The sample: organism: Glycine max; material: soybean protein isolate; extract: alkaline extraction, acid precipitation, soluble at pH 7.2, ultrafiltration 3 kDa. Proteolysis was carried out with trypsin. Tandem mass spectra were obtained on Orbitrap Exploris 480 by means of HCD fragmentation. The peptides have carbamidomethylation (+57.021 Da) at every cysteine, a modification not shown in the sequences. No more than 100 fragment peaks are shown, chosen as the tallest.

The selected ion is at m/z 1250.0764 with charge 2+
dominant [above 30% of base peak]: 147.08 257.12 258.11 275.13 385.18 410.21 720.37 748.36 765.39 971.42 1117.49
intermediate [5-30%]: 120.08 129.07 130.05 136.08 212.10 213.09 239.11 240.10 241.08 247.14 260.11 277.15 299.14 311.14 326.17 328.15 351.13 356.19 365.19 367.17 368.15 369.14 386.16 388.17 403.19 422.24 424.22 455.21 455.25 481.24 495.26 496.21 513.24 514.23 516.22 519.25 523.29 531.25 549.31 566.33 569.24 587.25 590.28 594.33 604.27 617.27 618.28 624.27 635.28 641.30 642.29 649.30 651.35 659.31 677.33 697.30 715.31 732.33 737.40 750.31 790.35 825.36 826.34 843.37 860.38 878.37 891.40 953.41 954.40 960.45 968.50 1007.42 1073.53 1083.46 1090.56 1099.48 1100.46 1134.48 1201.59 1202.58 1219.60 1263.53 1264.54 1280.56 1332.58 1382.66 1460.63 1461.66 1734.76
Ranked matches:
* VFYLAGNPDIEYPETMQQQQQ: secure
Modifications: none
Theoretical neutral mass: 2498.1424 Da
Precursor mass error: -1.7 ppm
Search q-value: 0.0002
Protein match: Glycinin G4 (GY4, P02858)
Organism: Glycine max
Order not fixed by the main ion series: V1-F2, P8-I10, P13-E14
Peak identities: 147.08 (y1) | 275.13 (y2) | 403.19 (y3) | 531.25 (y4) | 659.31 (y5) | 790.35 (y6) | 891.40 (y7) | 1117.49 (y9) | 1280.56 (y10) | 1734.76 (y14) | 247.14 (b2) | 410.21 (b3) | 523.29 (b4) | 594.33 (b5) | 651.35 (b6) | 765.39 (b7) | 1090.56 (b10) | 1219.60 (b11) | 1382.66 (b12) | 129.07 (y1-H2O) | 130.05 (y1-NH3) | 257.12 (y2-H2O) | 258.11 (y2-NH3) | 385.18 (y3-H2O) | 386.16 (y3-NH3) | 513.24 (y4-H2O) | 514.23 (y4-NH3) | 1099.48 (y9-H2O) | 1100.46 (y9-NH3) | 1263.53 (y10-NH3) | 748.36 (b7-NH3) | 960.45 (b9-NH3) | 1073.53 (b10-NH3) | 1201.59 (b11-H2O) | 1202.58 (b11-NH3) | 566.33 (a5) | 737.40 (a7) | 212.10 (int(NP)) | 213.09 (int(PD)) | 260.11 (int(MQ)) | 277.15 (int(YL)) | 311.14 (int(FY)) | 326.17 (int(PDI)) | 328.15 (int(PET)) | 356.19 (int(LAGN)) | 388.17 (int(MQQ)) | 424.22 (int(FYL)) | 455.21 (int(PDIE)) | 495.26 (int(FYLA)) | 516.22 (int(MQQQ)) | 587.25 (int(PETMQ)) | 618.28 (int(PDIEY)) | 715.31 (int(PETMQQ)) | 120.08 (imm. F) | 136.08 (imm. Y) | 1264.54 (y10-NH3 13C)